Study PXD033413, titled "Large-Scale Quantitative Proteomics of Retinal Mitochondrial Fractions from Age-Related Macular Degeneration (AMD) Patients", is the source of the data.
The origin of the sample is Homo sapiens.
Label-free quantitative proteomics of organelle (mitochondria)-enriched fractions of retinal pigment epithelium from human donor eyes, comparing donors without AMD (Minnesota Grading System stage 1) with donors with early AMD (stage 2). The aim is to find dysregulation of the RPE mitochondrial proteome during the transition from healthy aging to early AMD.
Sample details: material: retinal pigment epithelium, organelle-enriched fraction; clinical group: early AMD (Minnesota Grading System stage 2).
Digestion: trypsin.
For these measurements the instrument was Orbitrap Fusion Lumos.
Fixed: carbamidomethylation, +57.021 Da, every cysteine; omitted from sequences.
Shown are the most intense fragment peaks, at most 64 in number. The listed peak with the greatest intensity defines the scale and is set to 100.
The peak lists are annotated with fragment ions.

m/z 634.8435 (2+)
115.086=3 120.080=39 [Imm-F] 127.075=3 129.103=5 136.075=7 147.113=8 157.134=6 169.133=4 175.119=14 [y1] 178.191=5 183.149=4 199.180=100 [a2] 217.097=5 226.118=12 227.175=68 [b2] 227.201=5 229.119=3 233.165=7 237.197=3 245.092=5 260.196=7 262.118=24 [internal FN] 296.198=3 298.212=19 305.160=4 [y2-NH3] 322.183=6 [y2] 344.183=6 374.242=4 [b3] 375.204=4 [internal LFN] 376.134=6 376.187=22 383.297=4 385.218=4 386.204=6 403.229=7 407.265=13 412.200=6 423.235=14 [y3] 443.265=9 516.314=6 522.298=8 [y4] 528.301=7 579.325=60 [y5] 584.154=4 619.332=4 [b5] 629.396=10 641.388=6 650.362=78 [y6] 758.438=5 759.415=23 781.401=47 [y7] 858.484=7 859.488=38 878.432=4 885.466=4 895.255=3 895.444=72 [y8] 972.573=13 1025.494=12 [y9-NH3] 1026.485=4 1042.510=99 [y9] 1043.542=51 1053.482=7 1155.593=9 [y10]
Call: LLFNMAGVTFR
Match probability: 99%
Modifications: none | Elemental formula: C59H93N15O14S | Mass error: -1.8 ppm | Source protein: Deoxycytidylate deaminase (DCTD, P32321) | Observed mass: 1267.672 Da | Stretches of unproven order: none
Likely interfering peptide: LLAITELLQQK, 2+, precursor 635.39. Ions: 147.11: y1 | 298.21: b3 | 403.23: y3 | 516.31: y4 | 629.40: y5 | 641.39: b6 | 758.44: y6 | 859.49: y7 | 972.57: y8